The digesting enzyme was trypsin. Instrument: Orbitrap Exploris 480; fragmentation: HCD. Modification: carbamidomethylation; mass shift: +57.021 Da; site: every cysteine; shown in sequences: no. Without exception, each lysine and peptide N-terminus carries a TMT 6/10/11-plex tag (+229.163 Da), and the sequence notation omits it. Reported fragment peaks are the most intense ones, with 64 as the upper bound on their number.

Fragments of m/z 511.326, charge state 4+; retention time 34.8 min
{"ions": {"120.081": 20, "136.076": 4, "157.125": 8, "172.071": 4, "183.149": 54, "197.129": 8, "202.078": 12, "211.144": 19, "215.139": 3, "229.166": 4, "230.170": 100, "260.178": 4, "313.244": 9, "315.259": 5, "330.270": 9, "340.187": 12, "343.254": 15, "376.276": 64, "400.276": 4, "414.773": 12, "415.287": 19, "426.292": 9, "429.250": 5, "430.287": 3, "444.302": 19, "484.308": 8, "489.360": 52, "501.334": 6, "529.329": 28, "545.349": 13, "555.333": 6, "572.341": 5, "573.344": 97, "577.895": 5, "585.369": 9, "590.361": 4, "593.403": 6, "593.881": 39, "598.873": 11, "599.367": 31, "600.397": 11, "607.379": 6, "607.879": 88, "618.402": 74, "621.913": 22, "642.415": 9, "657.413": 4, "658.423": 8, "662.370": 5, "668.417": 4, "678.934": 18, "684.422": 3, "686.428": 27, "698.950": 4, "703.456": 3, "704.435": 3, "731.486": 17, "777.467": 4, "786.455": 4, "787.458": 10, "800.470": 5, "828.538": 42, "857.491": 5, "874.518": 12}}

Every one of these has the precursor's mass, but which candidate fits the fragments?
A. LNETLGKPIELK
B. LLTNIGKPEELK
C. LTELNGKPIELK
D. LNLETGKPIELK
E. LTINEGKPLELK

C
Tally of matched b and y ions: 14 for A, 6 for B, 17 for C, 14 for D and 15 for E.

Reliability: confident, 99%
What each peak is: {"172.071": "int NG", "183.149": "int PI-CO", "211.144": "int PI", "230.170": "intact tag", "315.259": "a1", "340.187": "int PIE", "343.254": "b1", "376.276": "y1", "414.773": "y5(2+)", "415.287": "int GK", "426.292": "b2-H2O", "444.302": "b2", "489.360": "y2", "529.329": "int NGK", "545.349": "a3", "555.333": "b3-H2O", "573.344": "b3", "593.403": "y6(2+)", "598.873": "b7-H2O(2+)", "599.367": "b7-NH3(2+)", "600.397": "y3-H2O", "607.879": "b7(2+)", "618.402": "y3", "621.913": "y7(2+)", "642.415": "int LNGK", "668.417": "b4-H2O", "678.934": "y8(2+)", "686.428": "b4", "704.435": "b9-NH3(2+)", "731.486": "y4", "777.467": "b10(2+)", "800.470": "b5", "828.538": "y5", "857.491": "b6"}